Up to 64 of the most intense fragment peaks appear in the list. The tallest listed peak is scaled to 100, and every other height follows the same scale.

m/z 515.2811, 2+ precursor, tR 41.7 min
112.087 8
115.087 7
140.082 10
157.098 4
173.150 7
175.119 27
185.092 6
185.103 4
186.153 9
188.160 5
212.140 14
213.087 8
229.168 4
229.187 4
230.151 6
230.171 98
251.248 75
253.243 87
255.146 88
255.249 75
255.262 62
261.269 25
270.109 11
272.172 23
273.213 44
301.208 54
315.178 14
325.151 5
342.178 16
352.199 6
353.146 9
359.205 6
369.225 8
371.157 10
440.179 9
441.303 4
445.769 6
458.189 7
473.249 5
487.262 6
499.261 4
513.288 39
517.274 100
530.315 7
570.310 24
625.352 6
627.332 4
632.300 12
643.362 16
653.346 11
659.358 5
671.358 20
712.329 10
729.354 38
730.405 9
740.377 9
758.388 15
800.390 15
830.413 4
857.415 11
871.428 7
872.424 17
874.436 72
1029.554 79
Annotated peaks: 175.119 -> y1 +R, 272.172 -> y2 +P, 359.205 -> y3 +S, 517.274 -> y5 +GT, 632.300 -> y6 +D, 729.354 -> y7 +P, 301.208 -> b1 +[TMT6plex]-A, 513.288 -> b3 +PD, 570.310 -> b4 +G, 671.358 -> b5 +T, 758.388 -> b6 +S, 255.146 -> y2-NH3, 342.178 -> y3-NH3, 499.261 -> y5-H2O, 712.329 -> y7-NH3, 653.346 -> b5-H2O, 740.377 -> b6-H2O, 273.213 -> a1, 643.362 -> a5, 1029.554 -> precursor, 270.109 -> internal PDG, 371.157 -> internal PDGT, 458.189 -> internal PDGTS, 112.087 -> imm R-NH3, 230.171 -> cleaved tag
Top hit: [TMT6plex]-APDGTSPR (99%)
Chemical formula: C40[13C]4H73N12[15N]O15 | Error: +2.2 ppm | Bonds covered: 7 of 7 | Protein: Myotrophin (A0A3Q2C6S6)

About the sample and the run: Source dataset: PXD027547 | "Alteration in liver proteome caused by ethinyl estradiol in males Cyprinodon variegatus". Organism of origin: Cyprinodon variegatus. Sample details: run type: fraction series; material: liver; sex: male; TMT mix: 5 ethinyl estradiol 100 ng/L pools and 5 solvent control (DMSO) pools; time: 7 days exposure. Digested with trypsin. MS instrument: LTQ Orbitrap Elite.